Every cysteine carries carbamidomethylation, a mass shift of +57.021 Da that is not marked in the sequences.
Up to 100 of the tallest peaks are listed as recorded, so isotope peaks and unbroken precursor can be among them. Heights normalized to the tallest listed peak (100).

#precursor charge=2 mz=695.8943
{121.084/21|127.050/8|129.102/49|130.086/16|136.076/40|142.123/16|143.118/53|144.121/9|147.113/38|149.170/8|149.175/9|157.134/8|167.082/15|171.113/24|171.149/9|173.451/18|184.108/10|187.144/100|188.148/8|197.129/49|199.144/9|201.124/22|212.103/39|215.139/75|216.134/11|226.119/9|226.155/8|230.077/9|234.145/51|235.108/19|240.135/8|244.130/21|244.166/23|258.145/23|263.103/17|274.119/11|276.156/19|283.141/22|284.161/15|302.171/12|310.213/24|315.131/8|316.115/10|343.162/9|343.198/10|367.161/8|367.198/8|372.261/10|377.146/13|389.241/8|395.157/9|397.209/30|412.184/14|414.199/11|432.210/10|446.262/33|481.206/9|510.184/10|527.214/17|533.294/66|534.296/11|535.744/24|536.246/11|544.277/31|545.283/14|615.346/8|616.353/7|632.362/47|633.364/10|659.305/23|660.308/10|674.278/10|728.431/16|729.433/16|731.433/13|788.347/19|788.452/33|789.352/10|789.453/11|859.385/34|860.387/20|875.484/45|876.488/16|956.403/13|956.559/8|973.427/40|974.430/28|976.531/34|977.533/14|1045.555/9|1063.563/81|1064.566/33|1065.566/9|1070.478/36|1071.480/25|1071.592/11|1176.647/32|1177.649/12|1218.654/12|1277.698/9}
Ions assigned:
mz,ion
187.144,a2
1063.563,y11
215.139,b2
533.294,y5
197.129,b2-H2O
129.102,y1-H2O
632.362,y6
875.484,y9
147.113,y1
976.531,y10
446.262,y4
788.452,y8
1064.566,y11 isotope
1176.647,y12
310.213,b3-H2O
258.145,y2-H2O
244.130,int. SGV
276.156,y2
876.488,y9 isotope
130.086,y1-NH3
284.161,int. TIS-H2O
977.533,y10 isotope
731.433,y7
302.171,int. TIS
1177.649,y12 isotope
534.296,y5 isotope
789.453,y8 isotope
343.198,int. SGVV
633.364,y6 isotope
1277.698,y13
1065.566,y11 2nd isotope
1045.555,y11-H2O
226.119,int. SGV-H2O
188.148,a2 isotope
389.241,y3
Suggested sequence: ITISTSGVVSGIEK (0.99)
Chemical formula: C60H107N15O22; Monoisotopic mass: 1389.7715 Da; Explained intensity: 48%; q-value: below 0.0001; Precursor neutral mass: 1389.774 Da
Probable co-eluting peptide: GDFPNAEDFYSK (2+, m/z 695.30): y2 234.145, y3 397.209, y4 544.277, y5 659.305, y6 788.347, y7 859.385, y8 973.427, y9 1070.478

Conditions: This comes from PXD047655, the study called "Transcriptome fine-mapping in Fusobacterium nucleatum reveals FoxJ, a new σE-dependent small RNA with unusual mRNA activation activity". Sample: Fusobacterium nucleatum subsp. nucleatum ATCC 23726. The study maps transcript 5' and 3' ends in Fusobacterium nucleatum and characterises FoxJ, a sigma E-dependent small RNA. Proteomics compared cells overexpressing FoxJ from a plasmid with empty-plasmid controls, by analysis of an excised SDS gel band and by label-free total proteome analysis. Protein cleavage by trypsin. These are HCD spectra acquired on Orbitrap Fusion.